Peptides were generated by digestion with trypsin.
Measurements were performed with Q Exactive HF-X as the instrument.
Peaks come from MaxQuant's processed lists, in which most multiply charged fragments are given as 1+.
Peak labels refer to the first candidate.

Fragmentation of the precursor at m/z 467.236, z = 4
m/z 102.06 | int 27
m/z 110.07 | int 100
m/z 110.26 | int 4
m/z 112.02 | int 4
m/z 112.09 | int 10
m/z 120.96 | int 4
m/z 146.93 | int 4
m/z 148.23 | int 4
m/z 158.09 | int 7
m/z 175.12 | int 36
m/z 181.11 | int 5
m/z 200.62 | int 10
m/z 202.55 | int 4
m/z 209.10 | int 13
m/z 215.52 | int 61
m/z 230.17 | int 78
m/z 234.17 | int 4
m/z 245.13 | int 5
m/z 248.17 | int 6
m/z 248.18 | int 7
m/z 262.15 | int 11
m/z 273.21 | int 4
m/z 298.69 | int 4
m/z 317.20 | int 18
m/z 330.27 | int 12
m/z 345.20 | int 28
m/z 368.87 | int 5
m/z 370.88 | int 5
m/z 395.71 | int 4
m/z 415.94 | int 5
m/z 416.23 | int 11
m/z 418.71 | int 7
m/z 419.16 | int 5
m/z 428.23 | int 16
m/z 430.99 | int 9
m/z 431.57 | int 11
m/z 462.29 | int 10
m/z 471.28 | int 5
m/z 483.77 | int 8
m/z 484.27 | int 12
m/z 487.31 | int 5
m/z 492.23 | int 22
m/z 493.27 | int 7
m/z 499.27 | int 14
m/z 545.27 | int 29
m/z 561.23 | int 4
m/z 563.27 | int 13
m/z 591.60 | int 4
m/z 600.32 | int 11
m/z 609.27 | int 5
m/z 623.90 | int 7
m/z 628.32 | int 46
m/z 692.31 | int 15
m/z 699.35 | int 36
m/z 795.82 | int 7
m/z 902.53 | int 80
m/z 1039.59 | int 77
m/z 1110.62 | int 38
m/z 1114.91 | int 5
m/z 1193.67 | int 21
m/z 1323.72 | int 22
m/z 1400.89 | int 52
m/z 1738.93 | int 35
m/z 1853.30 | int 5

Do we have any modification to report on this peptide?
Yes. The peptide carries the following: a TMT 6/10/11-plex tag on the N-terminus, oxidation on M2, a TMT 6/10/11-plex tag on K7 and oxidation on M10.

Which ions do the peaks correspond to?
mz,ion
175.12,y1 +R
262.15,y2 +S
609.27,y5 +EAM[Oxidation]
483.77,y6++ +K[TMT6plex]
345.20,b1 +[TMT6plex]-D
492.23,b2 +M[Oxidation]
563.27,b3 +A
692.31,b4 +E
158.09,y1-NH3
245.13,y2-NH3
416.23,y4-CH4SO
545.27,y5-CH4SO
902.53,y6-CH4SO
1039.59,y7-CH4SO
1110.62,y8-CH4SO
428.23,b2-CH4SO
499.27,b3-CH4SO
628.32,b4-CH4SO
699.35,b5-CH4SO
1193.67,b7-CH4SO
317.20,a1
102.06,imm(E)
110.07,imm(H)
112.09,imm(R-NH3)
230.17,tag ion

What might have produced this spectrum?
[TMT6plex]-DM[Oxidation]AEAHK[TMT6plex]EAM[Oxidation]SR
Confidence: secure, 99%